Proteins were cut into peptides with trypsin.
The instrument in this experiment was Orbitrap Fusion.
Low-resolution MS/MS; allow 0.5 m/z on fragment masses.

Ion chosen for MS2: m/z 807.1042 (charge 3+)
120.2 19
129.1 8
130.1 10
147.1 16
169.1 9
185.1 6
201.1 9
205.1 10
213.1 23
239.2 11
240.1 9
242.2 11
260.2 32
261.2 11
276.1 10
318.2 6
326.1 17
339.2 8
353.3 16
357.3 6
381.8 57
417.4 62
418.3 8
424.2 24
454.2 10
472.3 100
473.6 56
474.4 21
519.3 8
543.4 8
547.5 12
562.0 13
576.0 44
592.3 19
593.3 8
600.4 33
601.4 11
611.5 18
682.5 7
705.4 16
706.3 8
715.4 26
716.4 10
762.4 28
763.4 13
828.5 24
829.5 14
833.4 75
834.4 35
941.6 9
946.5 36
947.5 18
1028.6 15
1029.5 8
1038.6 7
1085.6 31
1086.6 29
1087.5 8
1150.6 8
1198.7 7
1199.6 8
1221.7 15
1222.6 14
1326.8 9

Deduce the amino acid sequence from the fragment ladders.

Given a precursor m/z of 807.1042 and a charge of 3+, the neutral mass equals 2418.291 Da.

y ions in order from the C-terminus, measured from water plus a proton (19.018):
y1 147.1: +128.1 = K/Q
y2 260.2: +113.1 = L/I
y4 472.3: +212.1 = maybe D + P, or L/I + V; order not shown
y5 543.4: +71.1 = A
y6 600.4: +57.0 = G
y7 715.4: +115.0 = D
y8 828.5: +113.1 = L/I
y9 941.6: +113.1 = L/I
y10 1028.6: +87.0 = S
y11 1085.6: +57.0 = G
y12 1198.7: +113.1 = L/I
y? 1326.8: +128.1 = maybe K/Q, or A + G; order not shown
Delta (MH+ - last y): 1092.5 = residues not identified by this step

b ladder, read from the N-terminal end, beginning with a proton (1.007):
b2 239.2: +238.2 = maybe H + T; order not shown
b? 424.2: +185.0 = maybe A + N, or G + K/Q; order not shown
b? 592.3: +168.1 = maybe A + P; order not shown
b? 705.4: +113.1 = L/I
b? 762.4: +57.0 = G
b? 833.4: +71.0 = A
b? 946.5: +113.1 = L/I
b? 1150.6: +204.1 = maybe F + G, or G + M(+15.99); order not shown
b? 1221.7: +71.1 = A

Across the two ladders, b 946.5 to the complement of y 1326.8: 147.0 = F
Across the two ladders, b 1150.6 to the complement of y 1326.8: 57.1 = G

What the steps support is <gap 238.2><gap 185.0><gap 168.1>LGALFGALGSLLDGA<gap 212.1>L(K/Q); they leave the rest open. L stands for leucine or isoleucine, which have the same mass.

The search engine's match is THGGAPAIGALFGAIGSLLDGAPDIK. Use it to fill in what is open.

238.2: TH, 238.107 by calculation
185.0: GGA, 185.080 by calculation
168.1: PA, 168.090 by calculation
212.1: PD, 212.080 by calculation
The peptide's calculated mass is 2418.291 Da.

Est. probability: 99%
Explained peaks: 472.3 y4, 833.4 b10, 417.4 b10++, 381.8 b9++, 576.0 b13++, 946.5 b11, 834.4 b10 13C, 600.4 y6, 260.2 y2, 1085.6 y11, 762.4 b9, 715.4 y7, 828.5 y8, 424.2 b5, 592.3 b7, 611.5 b14++, 947.5 b11 13C, 705.4 b8, 353.3 b4 or b8++, 147.1 y1, 1221.7 b14, 1028.6 y10, 1222.6 b14 13C, 763.4 b9 13C, 547.5 b12++, 242.2 y2-H2O, 239.2 b2, 601.4 y6 13C, 716.4 y7 13C, 130.1 y1-NH3, 1326.8 y14, 941.6 y9, 593.3 b7 13C, 1150.6 b13, 129.1 y1-H2O, 543.4 y5, 706.3 b8 13C, 1029.5 y10 13C, 1198.7 y12, 357.3 y3-H2O